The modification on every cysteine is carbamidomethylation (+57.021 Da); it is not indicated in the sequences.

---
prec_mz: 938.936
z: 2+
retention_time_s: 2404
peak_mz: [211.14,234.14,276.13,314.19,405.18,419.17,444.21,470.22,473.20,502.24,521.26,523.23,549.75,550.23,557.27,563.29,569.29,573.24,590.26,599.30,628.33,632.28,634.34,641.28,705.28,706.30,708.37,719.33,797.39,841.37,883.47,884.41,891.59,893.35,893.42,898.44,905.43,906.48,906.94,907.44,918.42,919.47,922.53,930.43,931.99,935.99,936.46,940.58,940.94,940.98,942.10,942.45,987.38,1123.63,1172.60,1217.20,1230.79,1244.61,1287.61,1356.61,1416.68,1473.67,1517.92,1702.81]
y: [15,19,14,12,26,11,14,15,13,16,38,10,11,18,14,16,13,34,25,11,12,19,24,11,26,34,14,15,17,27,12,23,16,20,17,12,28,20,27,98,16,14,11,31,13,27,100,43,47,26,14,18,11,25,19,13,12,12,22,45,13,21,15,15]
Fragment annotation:
  1356.61 b11
  521.26 y5
  573.24 b5-NH3
  930.43 prec-NH3 2+
  906.94 prec-CH4SO 2+
  405.18 b3
  705.28 b6
  590.26 b5
  634.34 y6
  1287.61 y11
  1172.60 y10
  234.14 y2
  797.39 y7
Possible peptides:
  M[Oxidation]KEGQN[Deamidated]DIFYITGESK, probability 0.65
  other, probability 0.35
Observed mass: 1875.857 Da

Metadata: Organism: Arabidopsis thaliana. Experimental condition: extract: IgG bead affinity purification, in-gel tryptic digest. The digestion used trypsin. Spectra from maXis.